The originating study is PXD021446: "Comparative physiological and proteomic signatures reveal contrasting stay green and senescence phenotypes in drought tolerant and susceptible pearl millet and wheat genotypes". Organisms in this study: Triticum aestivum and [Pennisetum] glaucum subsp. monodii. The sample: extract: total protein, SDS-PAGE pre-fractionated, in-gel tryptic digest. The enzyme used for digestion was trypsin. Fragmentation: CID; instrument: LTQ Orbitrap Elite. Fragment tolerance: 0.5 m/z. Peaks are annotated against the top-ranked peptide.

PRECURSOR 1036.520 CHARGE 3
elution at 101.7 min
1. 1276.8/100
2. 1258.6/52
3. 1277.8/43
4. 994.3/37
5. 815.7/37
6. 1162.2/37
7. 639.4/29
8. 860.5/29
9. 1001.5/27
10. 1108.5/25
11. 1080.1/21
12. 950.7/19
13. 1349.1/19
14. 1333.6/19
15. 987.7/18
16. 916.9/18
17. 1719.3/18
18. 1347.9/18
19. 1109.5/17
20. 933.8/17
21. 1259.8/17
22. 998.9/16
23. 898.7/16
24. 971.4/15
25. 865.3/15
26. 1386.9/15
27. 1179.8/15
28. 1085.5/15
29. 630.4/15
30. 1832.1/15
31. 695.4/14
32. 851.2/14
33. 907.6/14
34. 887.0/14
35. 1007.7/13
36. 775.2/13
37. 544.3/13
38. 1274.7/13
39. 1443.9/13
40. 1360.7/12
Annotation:
695.4,y13++
775.2,b15++
815.7,b16-H2O++
907.6,b18-H2O++
916.9,b18++
933.8,b9
950.7,y8
1108.5,y10
1109.5,y10 13C
1179.8,y11
1258.6,y12-H2O
1259.8,y12-H2O 13C
1276.8,y12
1277.8,y12 13C
1333.6,b12
1443.9,y14-NH3
1832.1,b18
Best candidate: VGGTIIYDNTLWGGTVALPAGTPM[+15.9949]SDLDTR
Match confidence: tentative, 60%
Observed mass: 3106.538 Da